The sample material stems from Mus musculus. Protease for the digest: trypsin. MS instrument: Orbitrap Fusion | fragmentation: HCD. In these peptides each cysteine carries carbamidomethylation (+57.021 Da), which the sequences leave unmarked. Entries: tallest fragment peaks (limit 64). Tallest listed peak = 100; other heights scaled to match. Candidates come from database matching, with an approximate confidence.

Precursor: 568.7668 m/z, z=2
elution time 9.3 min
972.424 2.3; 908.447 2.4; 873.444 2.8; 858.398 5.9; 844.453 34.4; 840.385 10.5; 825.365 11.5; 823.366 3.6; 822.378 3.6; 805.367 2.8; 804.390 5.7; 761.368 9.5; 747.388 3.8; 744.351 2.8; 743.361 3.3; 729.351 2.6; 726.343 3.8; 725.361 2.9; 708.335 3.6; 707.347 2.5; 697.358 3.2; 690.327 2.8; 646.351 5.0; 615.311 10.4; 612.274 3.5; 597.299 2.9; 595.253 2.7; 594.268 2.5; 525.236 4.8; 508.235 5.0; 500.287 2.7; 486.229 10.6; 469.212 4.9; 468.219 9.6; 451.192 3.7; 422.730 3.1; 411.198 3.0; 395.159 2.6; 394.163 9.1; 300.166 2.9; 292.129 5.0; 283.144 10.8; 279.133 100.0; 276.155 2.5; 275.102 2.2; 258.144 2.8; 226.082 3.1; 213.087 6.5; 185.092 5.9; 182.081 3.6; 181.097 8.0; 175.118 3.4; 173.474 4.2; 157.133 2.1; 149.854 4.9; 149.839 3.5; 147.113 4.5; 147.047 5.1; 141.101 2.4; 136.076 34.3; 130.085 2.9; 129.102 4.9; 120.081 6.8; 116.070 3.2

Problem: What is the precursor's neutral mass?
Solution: 1135.519 Da, where the mass equals 2 times (m/z − 1.00728).

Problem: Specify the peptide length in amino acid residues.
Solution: 9 residues.

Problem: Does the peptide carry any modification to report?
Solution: Yes - a diglycine remnant of ubiquitin on K3.

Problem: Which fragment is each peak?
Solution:
182.081,y1
279.133,y2
394.163,y3
594.268,y5
486.229,b3
743.361,b6
858.398,b7
226.082,b2-H2O
468.219,b3-H2O
469.212,b3-NH3
525.236,b4-H2O
612.274,b5-H2O
725.361,b6-H2O
726.343,b6-NH3
840.385,b7-H2O
185.092,internal DP-CO
213.087,internal DP
258.144,internal GSI
300.166,internal K[GG]G
136.076,Imm-Y

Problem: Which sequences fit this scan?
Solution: ENK[GG]GSIDPY
ID confidence: near certain, 98%

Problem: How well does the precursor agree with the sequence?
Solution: Expected m/z 568.7646; deviation +3.9 ppm.

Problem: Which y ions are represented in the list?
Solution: y1, y2, y3 and y5.

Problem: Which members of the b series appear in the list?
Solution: b3, b6 and b7.

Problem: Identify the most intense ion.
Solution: The ion at m/z 279.133 is y2, corresponding to the last 2 residues (PY), charge 1+.